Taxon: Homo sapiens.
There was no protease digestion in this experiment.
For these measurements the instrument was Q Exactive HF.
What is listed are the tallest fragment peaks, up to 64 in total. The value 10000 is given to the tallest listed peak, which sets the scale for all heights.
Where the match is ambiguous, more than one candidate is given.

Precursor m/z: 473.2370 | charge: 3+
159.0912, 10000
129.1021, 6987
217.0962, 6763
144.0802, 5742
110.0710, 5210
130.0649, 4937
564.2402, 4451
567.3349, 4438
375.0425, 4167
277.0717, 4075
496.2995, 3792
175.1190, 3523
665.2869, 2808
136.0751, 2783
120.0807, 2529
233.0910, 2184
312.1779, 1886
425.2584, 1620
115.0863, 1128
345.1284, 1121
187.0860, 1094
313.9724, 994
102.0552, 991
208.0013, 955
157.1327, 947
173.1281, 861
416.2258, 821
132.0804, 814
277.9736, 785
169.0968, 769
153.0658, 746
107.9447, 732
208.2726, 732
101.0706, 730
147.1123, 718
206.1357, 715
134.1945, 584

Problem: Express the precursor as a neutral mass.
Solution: 1416.689 Da, where the mass equals 3 times (m/z − 1.00728).

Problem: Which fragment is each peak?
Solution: imm(E) = 102.06 | imm(H) = 110.07 | imm(Y) = 136.08 | imm(W) = 159.09 | y1 = 175.12 | y2 = 312.18 | y3 = 425.26 | y4 = 496.30 | b4 = 564.24 | y5 = 567.33 | b5 = 665.29

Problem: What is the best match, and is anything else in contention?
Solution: RYEDTWAALHR
Confidence: 0.99

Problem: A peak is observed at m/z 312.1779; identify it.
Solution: At m/z 312.1779: y2, corresponding to the last 2 residues (HR), charge 1+.

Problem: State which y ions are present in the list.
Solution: y1, y2, y3, y4 and y5.

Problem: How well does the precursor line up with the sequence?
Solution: Calculated m/z: 473.2372; error: -0.5 ppm.

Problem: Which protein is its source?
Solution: Dysbindin (DTNBP1, Q96EV8), residues 54 to 64.